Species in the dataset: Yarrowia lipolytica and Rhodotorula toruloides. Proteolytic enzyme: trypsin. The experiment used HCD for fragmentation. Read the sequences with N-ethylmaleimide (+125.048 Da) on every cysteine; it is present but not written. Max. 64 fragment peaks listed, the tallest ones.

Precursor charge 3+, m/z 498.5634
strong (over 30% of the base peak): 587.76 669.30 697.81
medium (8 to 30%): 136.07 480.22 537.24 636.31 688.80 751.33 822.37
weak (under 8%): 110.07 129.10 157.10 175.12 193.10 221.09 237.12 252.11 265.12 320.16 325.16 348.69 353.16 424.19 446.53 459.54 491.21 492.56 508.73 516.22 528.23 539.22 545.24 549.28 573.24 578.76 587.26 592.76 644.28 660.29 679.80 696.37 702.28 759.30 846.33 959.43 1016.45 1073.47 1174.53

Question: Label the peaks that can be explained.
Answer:
175.12  y1 +R
549.28  y4 +PNY
636.31  y5 +S
751.33  y6 +D
822.37  y7 +A
959.43  y8 +H
480.22  y8++
1016.45  y9 +G
508.73  y9++
1073.47  y10 +G
537.24  y10++
1174.53  y11 +T
587.76  y11++
669.30  y12++ +Y
446.53  y12+++
697.81  y13++ +G
157.10  b2 +VG
320.16  b3 +Y
660.29  b13++
528.23  y10-H2O++
688.80  y13-H2O++
129.10  a2
492.56  precursor-H2O+++
193.10  internal-GY-CO
221.09  internal-GY
237.12  internal-YT-CO
252.11  internal-GGH
265.12  internal-YT
353.16  internal-TGGH
110.07  immonium H
136.07  immonium Y

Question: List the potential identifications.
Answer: VGYTGGHADSPNYR
Chance of being right: 0.99
Runners-up: none in contention